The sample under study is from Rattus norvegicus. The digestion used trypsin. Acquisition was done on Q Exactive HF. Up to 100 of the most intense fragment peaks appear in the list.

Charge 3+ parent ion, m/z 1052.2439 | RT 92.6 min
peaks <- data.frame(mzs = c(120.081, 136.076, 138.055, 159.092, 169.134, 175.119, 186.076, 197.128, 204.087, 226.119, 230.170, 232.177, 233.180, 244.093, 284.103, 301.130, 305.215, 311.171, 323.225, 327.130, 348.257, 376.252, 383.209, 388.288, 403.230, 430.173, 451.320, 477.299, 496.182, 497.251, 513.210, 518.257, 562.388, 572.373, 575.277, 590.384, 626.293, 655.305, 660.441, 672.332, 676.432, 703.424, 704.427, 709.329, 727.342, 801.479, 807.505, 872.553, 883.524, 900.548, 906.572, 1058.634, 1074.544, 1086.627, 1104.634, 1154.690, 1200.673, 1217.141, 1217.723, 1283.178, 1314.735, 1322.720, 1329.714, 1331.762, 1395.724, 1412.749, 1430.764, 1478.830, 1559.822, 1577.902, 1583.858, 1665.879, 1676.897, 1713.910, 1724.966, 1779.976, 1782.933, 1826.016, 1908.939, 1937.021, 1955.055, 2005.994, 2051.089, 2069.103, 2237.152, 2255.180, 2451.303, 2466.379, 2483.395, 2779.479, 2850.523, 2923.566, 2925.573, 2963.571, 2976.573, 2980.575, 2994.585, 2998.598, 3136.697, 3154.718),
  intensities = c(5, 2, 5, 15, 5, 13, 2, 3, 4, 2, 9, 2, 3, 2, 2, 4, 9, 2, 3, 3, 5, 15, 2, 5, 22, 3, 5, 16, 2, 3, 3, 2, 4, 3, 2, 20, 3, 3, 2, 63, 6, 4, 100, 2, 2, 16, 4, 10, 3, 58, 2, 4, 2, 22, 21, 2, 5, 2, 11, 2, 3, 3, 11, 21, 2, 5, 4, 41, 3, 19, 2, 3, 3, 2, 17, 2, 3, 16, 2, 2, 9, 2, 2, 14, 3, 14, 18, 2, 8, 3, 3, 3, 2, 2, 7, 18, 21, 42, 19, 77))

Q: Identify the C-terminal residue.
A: The residue is arginine (R).

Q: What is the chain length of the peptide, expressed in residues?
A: Number of residues: 22.

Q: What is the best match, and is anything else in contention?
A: [+304.2071]-ATLNPVWNETFVFNLK[+304.2071]PGDVER, near certain, 99%

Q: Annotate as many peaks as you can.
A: 704.427 (b_4), 3154.718 (parent), 672.332 (y_6), 900.548 (b_6), 1478.830 (y_10), 403.230 (y_3), 1086.627 (b_7), 1331.762 (y_9), 1104.634 (y_7), 590.384 (b_3), 1577.902 (y_11), 2451.303 (y_18), 1724.966 (y_12), 1826.016 (y_13), 801.479 (b_5), 477.299 (b_2), 159.092 (imm. W), 376.252 (b_1), 2255.180 (y_16), 2069.103 (y_15), 175.119 (y_1), 1217.723 (y_8), 1329.714 (b_9), 872.553 (a_6), 305.215 (tag ion), 1955.055 (y_14), 2483.395 (b_16), 676.432 (a_4), 120.081 (imm. F), 169.134 (internal-PV-28), 348.257 (a_1), 1200.673 (b_8), 1412.749 (b_10-18), 301.130 (internal-WN), 1058.634 (a_7), 1430.764 (b_10), 807.505 (internal-FNLK[+304.2071]), 562.388 (a_3), 2237.152 (y_16-18), 430.173 (internal-WNE), 497.251 (internal-NPVW), 2779.479 (y_21), 197.128 (internal-PV), 655.305 (y_6-17), 1559.822 (b_11-18), 626.293 (internal-PVWNE), 1676.897 (b_12), 572.373 (b_3-18), 1314.735 (y_9-17), 883.524 (b_6-17), 311.171 (internal-NPV), 244.093 (internal-NE), 2051.089 (b_15), 2963.571 (b_21-17), 1283.178 (y_19^2+), 383.209 (internal-PVW), 1217.141 (y_18-18^2+), 660.441 (internal-NLK[+304.2071]), 2466.379 (b_16-17), 518.257 (y_4), 575.277 (y_5), 727.342 (internal-PVWNET)

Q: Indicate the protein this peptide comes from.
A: Protein kinase C gamma type (Prkcg, P63319), residues 217 to 238.